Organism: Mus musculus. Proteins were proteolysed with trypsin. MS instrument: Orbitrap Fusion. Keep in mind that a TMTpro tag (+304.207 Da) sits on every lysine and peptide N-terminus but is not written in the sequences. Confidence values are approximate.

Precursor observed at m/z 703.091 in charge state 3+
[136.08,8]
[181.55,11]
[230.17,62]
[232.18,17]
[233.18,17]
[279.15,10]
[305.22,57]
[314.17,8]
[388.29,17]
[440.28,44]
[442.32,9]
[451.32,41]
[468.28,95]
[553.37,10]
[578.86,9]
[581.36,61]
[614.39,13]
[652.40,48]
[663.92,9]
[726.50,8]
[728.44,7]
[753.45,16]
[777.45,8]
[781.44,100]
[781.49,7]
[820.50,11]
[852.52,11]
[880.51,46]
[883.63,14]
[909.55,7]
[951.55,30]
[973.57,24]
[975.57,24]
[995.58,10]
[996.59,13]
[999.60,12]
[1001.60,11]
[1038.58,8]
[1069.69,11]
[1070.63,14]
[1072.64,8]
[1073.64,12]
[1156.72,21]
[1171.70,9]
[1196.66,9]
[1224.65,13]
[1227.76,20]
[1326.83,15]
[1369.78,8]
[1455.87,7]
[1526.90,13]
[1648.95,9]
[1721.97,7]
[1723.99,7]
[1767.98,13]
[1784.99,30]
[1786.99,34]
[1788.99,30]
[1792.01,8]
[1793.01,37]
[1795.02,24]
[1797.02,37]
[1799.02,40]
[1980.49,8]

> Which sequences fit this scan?
YLAEVASGEKK
How sure: 0.99

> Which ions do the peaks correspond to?
136.08 = immonium Y; 305.22 = cleaved tag; 314.17 = internal-LAE; 440.28 = a1; 442.32 = y2^2+; 451.32 = y1; 468.28 = b1; 553.37 = a2; 578.86 = y5^2+; 581.36 = b2; 614.39 = y6^2+; 652.40 = b3; 663.92 = y7^2+; 728.44 = y8^2+; 753.45 = a4; 781.44 = b4; 820.50 = y10^2+; 852.52 = a5; 880.51 = b5; 883.63 = y2; 951.55 = b6; 1038.58 = b7; 1069.69 = y4; 1156.72 = y5; 1196.66 = a9; 1224.65 = b9; 1227.76 = y6; 1326.83 = y7; 1455.87 = y8; 1526.90 = y9

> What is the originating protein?
14-3-3 protein eta (Ywhah, P68510), residues 133 to 143.

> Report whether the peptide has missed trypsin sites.
Missed sites: 1, after K10.

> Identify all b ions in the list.
b1, b2, b3, b4, b5, b6, b7 and b9.

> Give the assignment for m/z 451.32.
The peak at m/z 451.32 belongs to y1, i.e. the last residue (K), charge 1+.